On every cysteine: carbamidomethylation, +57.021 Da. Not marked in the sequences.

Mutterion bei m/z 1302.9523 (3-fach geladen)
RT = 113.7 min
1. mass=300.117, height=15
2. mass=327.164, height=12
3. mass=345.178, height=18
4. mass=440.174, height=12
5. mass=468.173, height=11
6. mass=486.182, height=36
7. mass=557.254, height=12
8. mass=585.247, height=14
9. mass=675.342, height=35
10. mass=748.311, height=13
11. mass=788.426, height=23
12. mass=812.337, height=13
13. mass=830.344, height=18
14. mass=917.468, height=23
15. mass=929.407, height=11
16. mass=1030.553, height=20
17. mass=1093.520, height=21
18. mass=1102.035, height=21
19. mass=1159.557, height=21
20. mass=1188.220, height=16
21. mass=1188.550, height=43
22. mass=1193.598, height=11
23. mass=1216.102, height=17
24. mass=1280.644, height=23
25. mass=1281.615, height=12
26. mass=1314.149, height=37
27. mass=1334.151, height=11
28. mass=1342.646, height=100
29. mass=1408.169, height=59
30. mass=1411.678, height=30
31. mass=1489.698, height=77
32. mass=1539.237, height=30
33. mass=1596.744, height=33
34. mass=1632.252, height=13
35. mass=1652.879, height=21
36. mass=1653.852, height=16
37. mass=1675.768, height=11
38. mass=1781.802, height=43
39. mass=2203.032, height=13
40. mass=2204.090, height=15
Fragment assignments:
y6 675.34
y7 +I 788.43
y8 +E 917.47
y9 +I 1030.55
y10 +Y 1193.60
y11 +S 1280.64
y12 +M 1411.68
y14 +KI 1652.88
y19 2203.03
y19^2+ 1102.04
y20^2+ +D 1159.56
y21^2+ +I 1216.10
y23^2+ +PV 1314.15
y24^2+ +G 1342.65
y25^2+ +M 1408.17
y26^2+ +Y 1489.70
y27^2+ +V 1539.24
y28^2+ +D 1596.74
y29^2+ +A 1632.25
y30^2+ +S 1675.77
y32^2+ +PD 1781.80
b4 345.18
b6 +PD 557.25
b9 +SAD 830.34
b10 +V 929.41
y19-NH3^2+ 1093.52
y24-NH3^2+ 1334.15
b4-H2O 327.16
b9-H2O 812.34
internal SPD 300.12
internal PDSAD 486.18
internal PDSADV 585.25
Ranked matches:
* VSASPDSADVYMGPVIDQGSYDKIMSYIEIGKEEGR [99%]
Modified residues: none; Theoretical neutral mass: 3905.8339 Da; Mass error: +0.3 ppm; Share of listed intensity explained: 86%; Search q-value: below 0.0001; Protein match: 1-pyrroline-5-carboxylate dehydrogenase (rocA, A0ABM5M4L2); Protein positions: 348-383; Species: Bacillus atrophaeus; Measured neutral mass: 3905.835 Da; Order taken from the database: V1-S4, P5-D6, P14-V15, Q18-D22, K23-I24, G31-R36

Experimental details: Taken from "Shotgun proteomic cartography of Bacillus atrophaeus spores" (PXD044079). The specimen is from Bacillus atrophaeus ATCC 9372. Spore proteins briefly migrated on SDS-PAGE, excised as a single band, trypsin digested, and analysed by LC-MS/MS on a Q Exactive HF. Recorded for this sample: strain: ATCC 9372; material: spores; extract: SDS-PAGE single band, trypsin digest. The proteins underwent trypsin digestion. Instrument = Q Exactive HF.